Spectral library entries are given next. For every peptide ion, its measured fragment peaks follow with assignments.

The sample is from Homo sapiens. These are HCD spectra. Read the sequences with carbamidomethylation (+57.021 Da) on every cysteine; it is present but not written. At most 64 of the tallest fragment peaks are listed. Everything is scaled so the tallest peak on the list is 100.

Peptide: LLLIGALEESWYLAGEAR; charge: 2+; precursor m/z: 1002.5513
171.114	4	internal-IG
175.120	8	y1
197.130	2	?
199.182	45	a2
227.177	100	b2
229.131	2	y2-NH3
239.177	2	?
242.151	17	internal-IGA
243.135	3	internal-LE
246.157	20	y2
253.193	3	?
267.245	3	?
284.198	14	internal-LIG
295.240	11	?
310.214	4	?
327.241	9	?
340.261	54	b3
352.262	2	?
355.236	26	internal-LIGA
366.277	2	?
369.289	4	?
371.195	4	internal-GALE
372.177	2	internal-LEE
375.201	3	y3
397.283	8	internal-LLIG
408.324	3	?
423.299	10	?
425.350	5	a4
432.222	23	y4
440.325	11	?
453.347	4	b4
468.321	31	?
482.373	2	a5
484.280	4	?
503.260	24	y5
510.368	2	b5
536.384	7	?
553.411	8	a6
581.406	18	b6
597.365	4	?
613.324	3	?
616.345	19	y6
649.470	2	?
694.491	3	b7
710.449	5	?
726.407	3	?
779.408	25	y7
823.534	2	b8
839.492	2	?
965.489	18	y8
1052.522	32	y9
1163.553	3	y10-H2O
1181.566	29	y10
1292.602	4	y11-H2O
1310.610	41	y11
1423.694	25	y12
1494.731	13	y13
1533.746	2	y14-H2O
1534.741	3	y14-H2O isotope
1551.754	48	y14
1552.756	50	y14 isotope
1664.842	9	y15
1665.838	11	y15 isotope
1777.922	2	y16
Match confidence: 99%

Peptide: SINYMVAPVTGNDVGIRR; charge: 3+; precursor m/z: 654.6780
110.072	2	?
128.107	3	?
136.076	8	Imm-Y
143.118	2	?
169.134	6	internal-PV-CO
173.129	79	a2
175.119	12	y1
197.128	3	internal-PV
201.124	24	b2
211.144	2	?
228.135	2	internal-IN
231.115	2	internal-MV
233.091	2	?
239.139	2	?
250.119	26	internal-NY-CO
267.114	2	internal-YM-CO
278.114	14	internal-NY
295.110	3	internal-YM
300.701	3	y5^2+
315.166	32	b3
340.207	3	?
409.154	13	internal-NYM
433.212	2	?
444.297	2	?
450.234	9	a4
460.221	3	b4-H2O
470.197	10	?
478.234	10	b4
494.273	2	y9^2+
498.195	11	?
516.245	3	?
527.224	2	?
532.758	2	?
543.808	2	y10^2+
555.219	2	?
579.254	3	?
583.368	3	y5-NH3
583.819	10	y11-NH3^2+
584.267	8	internal-PVTGND
592.239	3	b5-NH3
592.331	56	y11^2+
597.264	7	?
600.393	26	y5
609.276	4	b5
618.833	2	?
619.338	5	y12-NH3^2+
626.290	6	?
627.851	63	y12^2+
636.270	3	?
677.383	84	y13^2+
734.394	2	y14-NH3^2+
742.903	100	y14^2+
764.581	2	?
824.434	51	y15^2+
829.428	5	?
872.946	12	y16-NH3^2+
881.457	63	y16^2+
886.946	2	?
943.486	6	?
970.505	7	y9-NH3
1166.626	8	y11-NH3
1183.660	7	y11
1353.745	2	y13
1417.580	2	?
Match confidence: 99%